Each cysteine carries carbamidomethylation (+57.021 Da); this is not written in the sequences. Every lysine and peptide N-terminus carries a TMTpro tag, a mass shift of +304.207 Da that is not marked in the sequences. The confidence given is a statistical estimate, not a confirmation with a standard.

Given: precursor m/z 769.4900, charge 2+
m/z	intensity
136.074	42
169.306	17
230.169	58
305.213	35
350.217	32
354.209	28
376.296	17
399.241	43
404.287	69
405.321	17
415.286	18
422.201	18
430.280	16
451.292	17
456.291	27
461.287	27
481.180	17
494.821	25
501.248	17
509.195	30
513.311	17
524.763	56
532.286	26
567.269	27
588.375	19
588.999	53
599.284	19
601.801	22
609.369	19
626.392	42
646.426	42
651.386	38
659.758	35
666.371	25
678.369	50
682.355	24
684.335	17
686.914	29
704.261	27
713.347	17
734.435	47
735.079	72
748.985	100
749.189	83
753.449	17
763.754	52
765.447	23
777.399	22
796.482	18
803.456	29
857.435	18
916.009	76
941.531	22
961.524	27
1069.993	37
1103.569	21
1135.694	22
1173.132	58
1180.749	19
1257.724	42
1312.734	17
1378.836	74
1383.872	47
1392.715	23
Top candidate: VLQPAVPVAALR (0.90)
Elemental formula: C65[13C]7H125N17[15N]2O17
Backbone bonds with an ion: 3 of 11
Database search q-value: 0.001
Protein match: F-box/LRR-repeat protein 8 (FBXL8, Q96CD0)
Position in protein: 270-281
Taxon: Homo sapiens
Order not fixed by the main ion series: L2-V6, P7-V8, A9-R12
Annotation: 430.28 is y4; 626.39 is y6; 404.29 is b1; 609.37 is y6-NH3; 796.48 is b5-NH3; 305.21 is intact tag

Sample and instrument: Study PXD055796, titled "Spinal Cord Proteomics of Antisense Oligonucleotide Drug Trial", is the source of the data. organism=Homo sapiens. Sample conditions: run type: fraction series; material: spinal cord tissue; extract: high-pH reversed-phase peptide fraction; fraction: 23. Cleavage enzyme: trypsin. Recorded with HCD fragmentation (instrument: Orbitrap Astral).